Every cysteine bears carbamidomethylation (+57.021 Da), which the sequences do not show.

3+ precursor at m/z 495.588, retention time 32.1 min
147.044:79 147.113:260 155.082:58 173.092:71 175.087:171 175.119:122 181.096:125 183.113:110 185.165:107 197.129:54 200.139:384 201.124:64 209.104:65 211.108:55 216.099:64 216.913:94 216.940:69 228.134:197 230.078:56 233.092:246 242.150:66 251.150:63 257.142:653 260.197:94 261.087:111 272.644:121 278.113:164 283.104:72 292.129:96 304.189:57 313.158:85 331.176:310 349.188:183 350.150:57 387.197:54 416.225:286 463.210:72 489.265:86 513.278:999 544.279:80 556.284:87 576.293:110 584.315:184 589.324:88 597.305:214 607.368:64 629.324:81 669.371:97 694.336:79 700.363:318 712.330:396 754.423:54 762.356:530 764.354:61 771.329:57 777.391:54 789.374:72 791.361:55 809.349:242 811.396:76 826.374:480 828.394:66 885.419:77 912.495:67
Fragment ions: 147.11 y1 | 556.28 y5 | 669.37 y6 | 228.13 b2 | 211.11 b2-NH3 | 200.14 a2
Putative peptide: VQLQM[Oxidation]AELANSHK
Certainty: 90%
Elemental formula: C62H105N19O21S; Monoisotopic mass: 1483.7453 Da; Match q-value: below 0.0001; Protein: Rab GTPase-binding effector protein 2 (RABEP2, A4FUG8); Protein's organism: Bos taurus; Observed mass: 1483.742 Da

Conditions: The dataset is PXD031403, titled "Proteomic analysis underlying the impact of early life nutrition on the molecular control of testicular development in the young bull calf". The sample material stems from Bos taurus. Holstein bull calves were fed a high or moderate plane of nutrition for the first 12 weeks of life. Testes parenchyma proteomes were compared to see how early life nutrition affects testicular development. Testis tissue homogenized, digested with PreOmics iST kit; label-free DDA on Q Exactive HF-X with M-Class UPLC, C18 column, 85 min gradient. Experimental condition: material: testes parenchyma. The peptides come from proteins digested with trypsin. The technique used to fragment the peptides was HCD.